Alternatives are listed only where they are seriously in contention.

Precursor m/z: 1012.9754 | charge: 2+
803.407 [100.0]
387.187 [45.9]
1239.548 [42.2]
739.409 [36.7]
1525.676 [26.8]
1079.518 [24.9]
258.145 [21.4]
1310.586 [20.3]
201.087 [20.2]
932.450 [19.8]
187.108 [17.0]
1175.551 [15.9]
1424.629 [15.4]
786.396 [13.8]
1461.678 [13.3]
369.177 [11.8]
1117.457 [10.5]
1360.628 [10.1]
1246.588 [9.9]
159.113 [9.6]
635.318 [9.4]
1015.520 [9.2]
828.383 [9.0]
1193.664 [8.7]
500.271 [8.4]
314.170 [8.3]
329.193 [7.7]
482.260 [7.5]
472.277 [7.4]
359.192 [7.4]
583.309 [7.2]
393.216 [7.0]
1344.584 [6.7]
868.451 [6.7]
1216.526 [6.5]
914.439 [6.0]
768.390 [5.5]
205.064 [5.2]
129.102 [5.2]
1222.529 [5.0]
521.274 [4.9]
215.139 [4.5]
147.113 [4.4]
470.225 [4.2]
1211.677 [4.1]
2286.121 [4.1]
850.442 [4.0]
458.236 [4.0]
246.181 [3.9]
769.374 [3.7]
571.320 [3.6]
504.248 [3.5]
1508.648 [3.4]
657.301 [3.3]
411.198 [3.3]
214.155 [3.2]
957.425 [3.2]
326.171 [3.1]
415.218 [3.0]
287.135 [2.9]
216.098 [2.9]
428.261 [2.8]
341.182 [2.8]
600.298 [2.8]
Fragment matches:
ion	m/z
y1-H2O	129.102
y1	147.113
a2	159.113
b2	187.108
int AE	201.087
int IT	215.139
int TN	216.098
y2	246.181
b3	258.145
int TNA	287.135
int AEI	314.170
a4	359.192
b4-H2O	369.177
b4	387.187
y3	393.216
int PANQ	411.198
int AEIT	415.218
a5	472.277
b5-H2O	482.260
b5	500.271
y4-NH3	504.248
y4	521.274
y5-CH4SO	571.320
b6-H2O	583.309
y5	635.318
int PANQM[Oxidation]V	657.301
y7-CH4SO	739.409
b8-H2O	768.390
b8-NH3	769.374
b8	786.396
y7	803.407
y8-CH4SO	868.451
y8-H2O	914.439
y8	932.450
y9-CH4SO	1015.520
y9	1079.518
y10-CH4SO	1175.551
b11	1222.529
y10	1239.548
y11-CH4SO	1246.588
y11	1310.586
y12-CH4SO	1360.628
y12	1424.629
y13-CH4SO	1461.678
y13-NH3	1508.648
y13	1525.676
Shortlist:
1. SVAEITNAC[Carbamidomethyl]FEPANQM[Oxidation]VK, high
Theoretical neutral mass: 2023.9343 Da
Backbone bonds with an ion: 15 of 17
Stretches of unproven order: S1-V2, P12-A13

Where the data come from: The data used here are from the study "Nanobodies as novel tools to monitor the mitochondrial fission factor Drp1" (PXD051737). The sample was prepared from Homo sapiens. The digestion used trypsin. Acquired on Q Exactive HF. Where isotope peaks gave a fragment's charge, it was converted to its singly charged m/z.